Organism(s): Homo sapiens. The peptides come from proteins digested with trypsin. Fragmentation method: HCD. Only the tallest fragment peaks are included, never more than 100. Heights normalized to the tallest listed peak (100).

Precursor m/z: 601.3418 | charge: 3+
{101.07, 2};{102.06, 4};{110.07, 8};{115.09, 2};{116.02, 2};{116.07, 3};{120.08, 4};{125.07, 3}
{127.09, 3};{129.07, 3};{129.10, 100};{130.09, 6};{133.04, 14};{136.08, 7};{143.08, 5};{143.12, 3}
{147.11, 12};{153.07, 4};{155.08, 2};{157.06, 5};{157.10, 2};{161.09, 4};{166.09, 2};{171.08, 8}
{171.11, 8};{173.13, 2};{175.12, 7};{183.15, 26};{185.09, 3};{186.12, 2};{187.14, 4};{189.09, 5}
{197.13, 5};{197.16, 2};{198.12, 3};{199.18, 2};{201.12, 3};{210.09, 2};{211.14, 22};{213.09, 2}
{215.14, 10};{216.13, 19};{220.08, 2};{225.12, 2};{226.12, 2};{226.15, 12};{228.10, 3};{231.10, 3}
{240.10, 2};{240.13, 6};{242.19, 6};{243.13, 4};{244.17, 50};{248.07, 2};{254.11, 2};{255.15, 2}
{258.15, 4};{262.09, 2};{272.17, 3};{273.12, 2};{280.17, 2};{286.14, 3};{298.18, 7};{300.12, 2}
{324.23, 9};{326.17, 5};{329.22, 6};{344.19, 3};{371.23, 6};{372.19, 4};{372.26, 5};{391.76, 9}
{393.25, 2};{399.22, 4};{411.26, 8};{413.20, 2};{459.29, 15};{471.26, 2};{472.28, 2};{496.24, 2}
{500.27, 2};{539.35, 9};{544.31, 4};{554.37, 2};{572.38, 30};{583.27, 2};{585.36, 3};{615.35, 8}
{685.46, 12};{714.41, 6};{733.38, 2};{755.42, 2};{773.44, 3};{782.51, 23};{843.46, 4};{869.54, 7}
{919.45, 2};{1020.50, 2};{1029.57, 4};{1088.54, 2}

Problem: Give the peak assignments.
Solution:
y1: 147.11
y2: 244.17
y3: 372.26
y4: 459.29
y5: 572.38
y6: 685.46
y7: 782.51
y7²⁺: 391.76
y8: 869.54
y9: 1029.57
b2: 242.19
b3: 371.23
b5: 585.36
b7: 773.44
b9: 1020.50
y1-H2O: 129.10
y1-NH3: 130.09
y2-H2O: 226.15
y5-H2O: 554.37
b7-H2O: 755.42
internal SPI-H2O: 280.17
internal SPI: 298.18
internal PII: 324.23
internal ISK: 329.22
internal SPII: 411.26
internal KELT: 472.28
internal PIISK: 539.35
imm E: 102.06
imm C(cam): 133.04

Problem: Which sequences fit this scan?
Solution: IKELTSTC(cam)SPIISKPK
Confidence in the match: high, 99%

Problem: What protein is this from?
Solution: Heat shock 70 kDa protein 4 (HSPA4, P34932), residues 772 to 787.